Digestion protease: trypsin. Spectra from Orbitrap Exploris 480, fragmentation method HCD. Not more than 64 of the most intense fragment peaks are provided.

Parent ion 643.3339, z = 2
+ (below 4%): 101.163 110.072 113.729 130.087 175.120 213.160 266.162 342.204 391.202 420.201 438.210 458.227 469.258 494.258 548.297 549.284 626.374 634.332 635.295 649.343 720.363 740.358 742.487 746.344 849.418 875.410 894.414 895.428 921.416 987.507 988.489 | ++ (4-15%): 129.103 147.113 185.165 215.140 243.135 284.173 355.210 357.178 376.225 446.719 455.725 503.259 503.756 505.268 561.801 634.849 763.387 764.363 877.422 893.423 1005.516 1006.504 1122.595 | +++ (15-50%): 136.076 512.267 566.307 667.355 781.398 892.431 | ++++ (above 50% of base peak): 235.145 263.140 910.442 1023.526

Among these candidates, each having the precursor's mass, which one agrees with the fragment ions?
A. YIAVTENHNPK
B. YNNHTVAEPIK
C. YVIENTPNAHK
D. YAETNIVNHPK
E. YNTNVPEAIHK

Candidate C, YVIENTPNAHK. Series b and y, matched ions: 5 for A, 3 for B, 18 for C, 3 for D and 4 for E.

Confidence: very high
Fragment ions: 147.113 is y1; 284.173 is y2; 355.210 is y3; 469.258 is y4; 566.307 is y5; 667.355 is y6; 781.398 is y7; 391.202 is y7^2+; 910.442 is y8; 455.725 is y8^2+; 1023.526 is y9; 512.267 is y9^2+; 1122.595 is y10; 561.801 is y10^2+; 263.140 is b2; 376.225 is b3; 505.268 is b4; 720.363 is b6; 129.103 is y1-18; 130.087 is y1-17; 266.162 is y2-18; 549.284 is y5-17; 649.343 is y6-18; 763.387 is y7-18; 892.431 is y8-18; 893.423 is y8-17; 446.719 is y8-18^2+; 1005.516 is y9-18; 1006.504 is y9-17; 503.259 is y9-18^2+; 503.756 is y9-17^2+; 235.145 is a2; 634.332 is precursor-18^2+; 185.165 is int(VI-28); 213.160 is int(VI); 215.140 is int(IE-28); 243.135 is int(IE); 342.204 is int(VIE); 357.178 is int(IEN); 420.201 is int(PNAH); 458.227 is int(IENT); 110.072 is imm H; 136.076 is imm Y